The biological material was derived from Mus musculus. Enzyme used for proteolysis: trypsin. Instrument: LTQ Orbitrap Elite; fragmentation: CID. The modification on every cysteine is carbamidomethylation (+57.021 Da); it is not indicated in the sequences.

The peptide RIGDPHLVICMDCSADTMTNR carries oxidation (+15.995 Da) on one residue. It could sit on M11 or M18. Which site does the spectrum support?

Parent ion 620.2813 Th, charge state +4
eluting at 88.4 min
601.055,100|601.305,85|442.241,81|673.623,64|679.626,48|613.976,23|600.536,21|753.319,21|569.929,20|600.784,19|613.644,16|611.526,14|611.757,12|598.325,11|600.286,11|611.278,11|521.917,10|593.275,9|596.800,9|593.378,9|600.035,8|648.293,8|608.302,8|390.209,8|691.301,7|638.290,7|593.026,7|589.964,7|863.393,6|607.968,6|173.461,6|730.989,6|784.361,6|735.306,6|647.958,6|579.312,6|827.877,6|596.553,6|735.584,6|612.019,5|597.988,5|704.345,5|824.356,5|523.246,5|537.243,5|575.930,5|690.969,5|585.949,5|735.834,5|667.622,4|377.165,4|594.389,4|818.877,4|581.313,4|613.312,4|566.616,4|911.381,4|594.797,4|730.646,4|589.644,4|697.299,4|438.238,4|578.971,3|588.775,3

Judged by y5 at 638.290, y6 at 753.319 and b15²⁺ at 863.393, the fit is to M18 and not to M11. With the modification at M18, the peptide reads RIGDPHLVICMDCSADTM[Oxidation]TNR.

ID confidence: 99%
Peaks accounted for: 377.165 [y6²⁺]; 390.209 [y3]; 442.241 [b4]; 523.246 [b13³⁺]; 537.243 [y4]; 575.930 [b15³⁺]; 581.313 [b10²⁺]; 638.290 [y5]; 647.958 [b17³⁺]; 648.293 [b17³⁺ isotope]; 679.626 [y17³⁺]; 704.345 [b12²⁺]; 730.646 [b19³⁺]; 735.306 [y6-H2O]; 753.319 [y6]; 784.361 [b13²⁺]; 818.877 [b14-H2O²⁺]; 824.356 [y7]; 827.877 [b14²⁺]; 863.393 [b15²⁺]; 911.381 [y8]